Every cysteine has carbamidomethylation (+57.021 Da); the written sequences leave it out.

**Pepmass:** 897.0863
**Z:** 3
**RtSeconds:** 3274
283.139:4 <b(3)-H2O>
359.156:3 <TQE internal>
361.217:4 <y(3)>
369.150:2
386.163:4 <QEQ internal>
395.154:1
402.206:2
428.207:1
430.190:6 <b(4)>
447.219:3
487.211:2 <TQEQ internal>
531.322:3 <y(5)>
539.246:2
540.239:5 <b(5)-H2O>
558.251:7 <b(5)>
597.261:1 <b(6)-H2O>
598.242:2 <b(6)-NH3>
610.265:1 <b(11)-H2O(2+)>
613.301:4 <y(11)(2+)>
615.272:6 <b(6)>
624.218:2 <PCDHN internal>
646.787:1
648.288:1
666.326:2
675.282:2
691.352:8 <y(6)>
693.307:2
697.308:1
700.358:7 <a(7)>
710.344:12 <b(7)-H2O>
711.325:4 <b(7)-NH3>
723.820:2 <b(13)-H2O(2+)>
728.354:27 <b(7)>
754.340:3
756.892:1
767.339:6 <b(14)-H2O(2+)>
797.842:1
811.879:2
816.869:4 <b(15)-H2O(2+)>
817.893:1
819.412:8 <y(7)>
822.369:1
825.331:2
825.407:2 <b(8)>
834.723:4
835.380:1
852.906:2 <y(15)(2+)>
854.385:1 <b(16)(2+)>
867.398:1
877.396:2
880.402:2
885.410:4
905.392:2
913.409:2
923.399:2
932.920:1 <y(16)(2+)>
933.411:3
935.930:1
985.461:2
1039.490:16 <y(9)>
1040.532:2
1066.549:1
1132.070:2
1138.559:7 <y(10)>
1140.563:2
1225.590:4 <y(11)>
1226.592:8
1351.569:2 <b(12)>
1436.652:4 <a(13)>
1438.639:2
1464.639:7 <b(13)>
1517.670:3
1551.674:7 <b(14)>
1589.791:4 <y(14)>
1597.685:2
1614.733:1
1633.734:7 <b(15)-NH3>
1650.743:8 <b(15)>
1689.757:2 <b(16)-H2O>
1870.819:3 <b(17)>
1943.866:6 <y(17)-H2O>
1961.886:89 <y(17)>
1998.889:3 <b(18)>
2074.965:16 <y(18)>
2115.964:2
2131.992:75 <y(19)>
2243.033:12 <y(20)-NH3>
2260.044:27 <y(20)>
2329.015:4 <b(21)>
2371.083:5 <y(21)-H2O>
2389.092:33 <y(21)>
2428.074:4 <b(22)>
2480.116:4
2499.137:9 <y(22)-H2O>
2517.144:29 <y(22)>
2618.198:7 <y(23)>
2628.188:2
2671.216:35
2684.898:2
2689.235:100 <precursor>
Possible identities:
1) ATQEQGLPCDHNLSVGYQCGLVSR | 99%
Modifications: only the fixed ones; Calculated monoisotopic mass: 2688.2384 Da; Matched intensity: 83%; Bonds covered: 20 of 23; Source protein: Fibulin-1 (fbln1, A0A8D0D4E3); Protein positions: 109-132; Precursor neutral mass: 2688.237 Da; Residues the ladder does not order: H11-N12, G20-L21, S23-R24

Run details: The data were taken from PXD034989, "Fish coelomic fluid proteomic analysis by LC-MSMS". The protein sample was treated with trypsin for digestion. MS/MS acquired on timsTOF Pro.